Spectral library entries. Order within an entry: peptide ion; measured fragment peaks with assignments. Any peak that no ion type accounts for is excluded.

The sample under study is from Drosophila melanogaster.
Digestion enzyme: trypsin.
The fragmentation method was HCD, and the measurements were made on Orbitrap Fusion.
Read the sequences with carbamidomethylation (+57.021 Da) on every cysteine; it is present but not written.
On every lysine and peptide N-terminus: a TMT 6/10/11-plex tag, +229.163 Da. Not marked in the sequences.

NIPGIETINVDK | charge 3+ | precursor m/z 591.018
[228.134,6.3] [internal IN]
[230.170,55.6] [whole tag]
[344.213,35.8] [b1]
[376.275,59.8] [y1]
[429.302,25.2] [a2]
[457.297,84.3] [b2]
[491.302,65.7] [y2]
[611.371,100.0] [b4]
[687.387,13.5] [y4-NH3]
[696.460,26.6] [a5]
[704.414,53.7] [y4]
[724.455,50.5] [b5]
[817.498,6.6] [y5]
[825.501,5.4] [a6]
[853.497,42.2] [b6]
[936.535,27.3] [b7-H2O]
[954.545,20.3] [b7]
ID confidence: very strong, 99%

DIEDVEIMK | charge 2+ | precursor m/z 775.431
[230.170,74.6] [whole tag]
[344.145,4.9] [internal EDV]
[345.197,65.2] [b1]
[376.275,39.4] [y1]
[430.286,15.1] [a2]
[458.281,16.2] [b2]
[473.188,4.2] [internal EDVE]
[507.316,33.6] [y2]
[559.328,6.8] [a3]
[587.323,19.3] [b3]
[620.400,24.4] [y3]
[702.350,100.0] [b4]
[749.442,19.1] [y4]
[766.427,4.7] [parent-H2O^2]
[773.423,4.3] [a5]
[801.418,28.5] [b5]
[848.511,24.5] [y5]
[902.465,10.4] [a6]
[930.461,78.2] [b6]
[963.538,12.9] [y6]
[1015.550,5.2] [a7]
[1043.545,30.6] [b7]
[1092.579,12.2] [y7]
[1174.585,11.2] [b8]
[1205.664,11.7] [y8]
ID confidence: very strong, 99%